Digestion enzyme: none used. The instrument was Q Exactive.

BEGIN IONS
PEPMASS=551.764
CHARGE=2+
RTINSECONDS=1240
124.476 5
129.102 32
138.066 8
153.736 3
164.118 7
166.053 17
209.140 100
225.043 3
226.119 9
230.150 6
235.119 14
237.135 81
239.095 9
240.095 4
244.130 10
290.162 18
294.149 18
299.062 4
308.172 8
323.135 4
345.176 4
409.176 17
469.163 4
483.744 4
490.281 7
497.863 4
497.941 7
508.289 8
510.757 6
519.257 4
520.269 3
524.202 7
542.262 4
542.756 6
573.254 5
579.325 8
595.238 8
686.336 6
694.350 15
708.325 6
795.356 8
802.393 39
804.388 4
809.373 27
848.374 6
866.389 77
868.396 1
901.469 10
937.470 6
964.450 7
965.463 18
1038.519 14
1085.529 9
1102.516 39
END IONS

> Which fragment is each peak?
- a_2, 209.140
- b_2, 237.135
- y_8, 866.389
- y_8-CH4SO, 802.393
- p, 1102.516
- b_8, 809.373
- y_9, 965.463
- y_2, 294.149
- b_6^2, 290.162
- y_1, 166.053
- y_3, 409.176
- b_7, 694.350
- internal DK, 244.130
- y_7, 795.356
- b_6, 579.325
- y_5, 595.238
- b_3, 308.172
- b_5, 508.289
- b_5-H2O, 490.281
- y_4, 524.202
- y_6, 708.325
- b_9, 937.470
- y_8-H2O, 848.374
- p-H2O^2, 542.756
- y_2-CH4SO, 230.150
- y_3-CH4SO, 345.176

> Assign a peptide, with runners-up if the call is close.
1. HVASLADDKM(+15.99)	confident, 99%

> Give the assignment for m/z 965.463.
The identity of the m/z 965.463 peak is y_9: the last 9 residues (VASLADDKM), charge 1+.

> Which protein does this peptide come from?
WD repeat and SOCS box-containing protein 1 (WSB1, Q9Y6I7), residues 325 to 334.

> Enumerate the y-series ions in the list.
y1, y2, y3, y4, y5, y6, y7, y8 and y9.